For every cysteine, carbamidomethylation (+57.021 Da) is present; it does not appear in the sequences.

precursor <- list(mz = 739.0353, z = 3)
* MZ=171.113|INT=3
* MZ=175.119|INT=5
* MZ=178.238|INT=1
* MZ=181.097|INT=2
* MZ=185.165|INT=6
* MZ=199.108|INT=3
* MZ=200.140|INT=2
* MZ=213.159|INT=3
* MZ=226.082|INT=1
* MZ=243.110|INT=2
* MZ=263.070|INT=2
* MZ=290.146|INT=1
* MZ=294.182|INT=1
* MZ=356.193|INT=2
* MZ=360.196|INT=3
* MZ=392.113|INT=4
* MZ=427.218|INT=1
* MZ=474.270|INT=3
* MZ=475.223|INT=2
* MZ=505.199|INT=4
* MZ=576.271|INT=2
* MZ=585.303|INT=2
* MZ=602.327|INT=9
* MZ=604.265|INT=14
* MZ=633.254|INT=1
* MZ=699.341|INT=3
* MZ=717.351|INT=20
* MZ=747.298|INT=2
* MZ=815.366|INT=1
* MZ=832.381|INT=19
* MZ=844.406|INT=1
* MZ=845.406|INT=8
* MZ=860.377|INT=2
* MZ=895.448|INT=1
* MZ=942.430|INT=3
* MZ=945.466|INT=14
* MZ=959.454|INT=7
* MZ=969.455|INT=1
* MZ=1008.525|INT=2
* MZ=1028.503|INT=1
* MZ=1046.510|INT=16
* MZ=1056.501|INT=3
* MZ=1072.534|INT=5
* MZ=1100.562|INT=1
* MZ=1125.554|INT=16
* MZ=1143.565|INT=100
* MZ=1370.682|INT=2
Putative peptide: VIM[Oxidation]DELQNLPTLDDQALDR - 99%
PTMs: oxidation on M3
Monoisotopic mass: 2214.0838 Da
Error: +0.1 ppm
Share of listed intensity explained: 93%
Observed mass: 2214.084 Da
Assigned peaks:
171.113: int(PT-CO)
175.119: y1+
181.097: int(PT-H2O)
185.165: a2+
199.108: int(PT)
213.159: b2+
243.110: int(QN)
263.070: int(M[Oxidation]D)
290.146: y2+
356.193: int(LQN)
360.196: b3+
392.113: int(M[Oxidation]DE)
427.218: int(PTLD)
474.270: y4+
475.223: b4+
505.199: int(IM[Oxidation]DE)
576.271: a5+
585.303: y5-NH3+
602.327: y5+
604.265: b5+
699.341: b6-H2O+
717.351: b6+
832.381: y7+
845.406: b7+
895.448: b8-CH4SO+
942.430: b8-NH3+
945.466: y8+
959.454: b8+
1028.503: y9-H2O+
1046.510: y9+
1072.534: b9+
1125.554: y10-H2O+
1143.565: y10+
1370.682: y12+

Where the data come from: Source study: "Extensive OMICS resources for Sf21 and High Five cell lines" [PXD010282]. Species in the dataset: Spodoptera frugiperda and Trichoplusia ni. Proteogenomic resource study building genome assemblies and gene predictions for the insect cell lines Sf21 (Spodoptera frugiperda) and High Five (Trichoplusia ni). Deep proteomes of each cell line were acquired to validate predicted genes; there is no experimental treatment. Sample conditions: strain: High Five; material: cells; extract: tryptic peptides, high pH reversed-phase prefractionated; method: MaxQuant Andromeda peak list, HCD FTMS. Protein cleavage by trypsin. Processing: isotope clusters collapsed and converted to charge 1; other peaks left as measured.